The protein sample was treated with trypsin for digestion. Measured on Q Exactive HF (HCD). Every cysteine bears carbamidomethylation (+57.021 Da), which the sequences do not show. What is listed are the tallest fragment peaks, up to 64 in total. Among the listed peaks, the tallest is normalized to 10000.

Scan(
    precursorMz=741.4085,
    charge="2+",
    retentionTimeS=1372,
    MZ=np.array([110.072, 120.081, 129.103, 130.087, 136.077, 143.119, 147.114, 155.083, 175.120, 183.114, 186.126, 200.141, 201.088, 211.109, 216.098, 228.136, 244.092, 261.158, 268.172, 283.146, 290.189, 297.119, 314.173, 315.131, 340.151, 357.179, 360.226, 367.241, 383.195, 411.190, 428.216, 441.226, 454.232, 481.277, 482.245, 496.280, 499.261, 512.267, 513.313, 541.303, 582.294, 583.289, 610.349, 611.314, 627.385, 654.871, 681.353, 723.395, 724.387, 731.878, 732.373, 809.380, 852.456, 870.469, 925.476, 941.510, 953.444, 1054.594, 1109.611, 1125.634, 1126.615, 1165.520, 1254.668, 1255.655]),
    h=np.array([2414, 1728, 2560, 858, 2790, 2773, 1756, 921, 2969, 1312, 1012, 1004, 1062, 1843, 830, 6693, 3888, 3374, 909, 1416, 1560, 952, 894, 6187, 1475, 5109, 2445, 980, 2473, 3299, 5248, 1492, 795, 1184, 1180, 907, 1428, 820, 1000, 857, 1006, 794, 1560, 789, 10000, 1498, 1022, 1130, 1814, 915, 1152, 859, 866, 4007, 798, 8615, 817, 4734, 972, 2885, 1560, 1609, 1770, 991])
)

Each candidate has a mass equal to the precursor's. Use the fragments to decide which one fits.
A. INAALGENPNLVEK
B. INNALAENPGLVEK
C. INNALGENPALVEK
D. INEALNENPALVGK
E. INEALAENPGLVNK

Choice E, INEALAENPGLVNK.

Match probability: 99%
Fragment assignments:
  627.385 y6
  941.510 y9
  228.136 b2
  315.131 NEA internal
  428.216 b4
  357.179 b3
  1054.594 y10
  870.469 y8
  244.092 NE internal
  261.158 y2
  411.190 b4-NH3
  1125.634 y11
  129.103 y1-H2O
  360.226 y3
  211.109 b2-NH3
  1254.668 y12
  147.114 y1
  340.151 b3-NH3
  481.277 PGLVN internal
  201.088 EA internal
  200.141 a2
  297.119 NEA-H2O internal
  155.083 PG internal
  314.173 EAL internal
  852.456 y8-H2O
  130.087 y1-NH3
  541.303 b5
  216.098 NE-CO internal